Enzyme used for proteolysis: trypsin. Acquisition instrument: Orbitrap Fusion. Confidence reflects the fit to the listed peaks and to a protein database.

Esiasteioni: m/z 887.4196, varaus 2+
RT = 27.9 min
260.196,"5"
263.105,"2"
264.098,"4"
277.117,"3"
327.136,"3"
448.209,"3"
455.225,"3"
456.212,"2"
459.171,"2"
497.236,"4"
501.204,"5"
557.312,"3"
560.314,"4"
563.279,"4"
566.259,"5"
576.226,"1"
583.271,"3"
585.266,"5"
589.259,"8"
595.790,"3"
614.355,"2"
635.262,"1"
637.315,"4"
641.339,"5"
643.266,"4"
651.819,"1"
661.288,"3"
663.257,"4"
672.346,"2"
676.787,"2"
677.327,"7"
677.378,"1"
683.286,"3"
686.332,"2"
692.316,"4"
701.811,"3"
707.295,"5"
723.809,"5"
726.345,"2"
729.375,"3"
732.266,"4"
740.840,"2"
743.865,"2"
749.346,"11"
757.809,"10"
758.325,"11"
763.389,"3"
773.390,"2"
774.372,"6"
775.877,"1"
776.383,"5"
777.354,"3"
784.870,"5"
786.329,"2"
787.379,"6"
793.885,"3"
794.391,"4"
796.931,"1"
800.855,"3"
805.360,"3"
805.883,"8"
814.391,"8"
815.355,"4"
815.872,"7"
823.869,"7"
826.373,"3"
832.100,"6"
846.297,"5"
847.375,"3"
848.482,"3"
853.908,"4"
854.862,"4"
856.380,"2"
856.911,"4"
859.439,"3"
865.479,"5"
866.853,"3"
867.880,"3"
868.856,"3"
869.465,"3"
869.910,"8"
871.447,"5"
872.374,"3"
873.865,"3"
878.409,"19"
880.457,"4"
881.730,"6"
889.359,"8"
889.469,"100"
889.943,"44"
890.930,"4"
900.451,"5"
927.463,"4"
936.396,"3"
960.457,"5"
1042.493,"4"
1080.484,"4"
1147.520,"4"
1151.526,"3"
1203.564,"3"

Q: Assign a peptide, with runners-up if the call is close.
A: YLGNHFDIHGGGMDLK
Confidence in the match: near certain, 99%
Next best: none

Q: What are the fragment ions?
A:
y2+ 260.20
y9-H2O++ 455.23
y5+ 563.28
y7+ 677.33
y14-NH3++ 740.84
y14++ 749.35
b15-H2O++ 805.36
y15++ 805.88
y8+ 814.39
b7+ 847.38
parent-H2O++ 878.41
y9+ 927.46
b8+ 960.46
y10+ 1042.49
b9-NH3+ 1080.48

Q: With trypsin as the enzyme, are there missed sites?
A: Missed cleavages: none.

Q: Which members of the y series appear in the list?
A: y2, y5, y7, y8, y9, y10, y14 and y15.

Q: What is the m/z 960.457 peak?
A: m/z 960.457, ion b8+, the first 8 residues (YLGNHFDI), charge 1+.

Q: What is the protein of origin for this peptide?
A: Cysteine--tRNA ligase (cysS, A0ABY0LMX5, Flavobacterium anhuiense), residues 237 to 252.